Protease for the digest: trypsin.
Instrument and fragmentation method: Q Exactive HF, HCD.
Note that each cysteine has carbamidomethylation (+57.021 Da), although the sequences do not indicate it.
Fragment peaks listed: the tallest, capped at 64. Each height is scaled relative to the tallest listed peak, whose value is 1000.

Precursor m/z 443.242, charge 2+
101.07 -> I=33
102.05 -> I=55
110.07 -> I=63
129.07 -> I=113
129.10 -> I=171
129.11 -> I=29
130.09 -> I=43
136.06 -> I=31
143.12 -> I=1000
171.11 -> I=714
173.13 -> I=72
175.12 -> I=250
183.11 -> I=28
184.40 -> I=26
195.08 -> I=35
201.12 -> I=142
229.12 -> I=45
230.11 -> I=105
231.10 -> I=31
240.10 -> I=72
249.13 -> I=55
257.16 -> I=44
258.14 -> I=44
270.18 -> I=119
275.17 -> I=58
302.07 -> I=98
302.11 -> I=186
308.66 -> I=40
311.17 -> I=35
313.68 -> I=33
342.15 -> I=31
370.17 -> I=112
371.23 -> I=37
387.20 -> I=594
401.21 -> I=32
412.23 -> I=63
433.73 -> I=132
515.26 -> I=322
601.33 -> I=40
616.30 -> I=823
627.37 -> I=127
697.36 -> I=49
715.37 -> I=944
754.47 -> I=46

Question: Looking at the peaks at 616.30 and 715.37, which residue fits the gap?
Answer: The match is valine (V): gap 99.07, residue mass 99.07.

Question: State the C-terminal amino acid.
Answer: Arginine [R].

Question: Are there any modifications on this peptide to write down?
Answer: No modification to report.

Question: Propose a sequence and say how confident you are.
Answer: AVVTQPDR [0.99]

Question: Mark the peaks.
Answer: 101.07 immonium Q, 129.11 immonium R, 143.12 a2, 171.11 b2, 173.13 internal VT-CO, 175.12 y1, 183.11 internal VT-H2O, 201.12 internal VT, 230.11 internal TQ, 249.13 y4-H2O 2+, 270.18 b3, 308.66 y5 2+, 370.17 y3-NH3, 371.23 b4, 387.20 y3, 515.26 y4, 616.30 y5, 697.36 y6-H2O, 715.37 y6

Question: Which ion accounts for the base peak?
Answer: The peak at m/z 143.12 is assigned to a2, which represents the first 2 residues (AV), charge 1+, minus CO.

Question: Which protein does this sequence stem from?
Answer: Methionyl-tRNA formyltransferase (fmt, A0A3Q8CXT0, Liquorilactobacillus hordei), residues 29 to 36.

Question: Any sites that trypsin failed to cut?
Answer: Missed cleavages: none.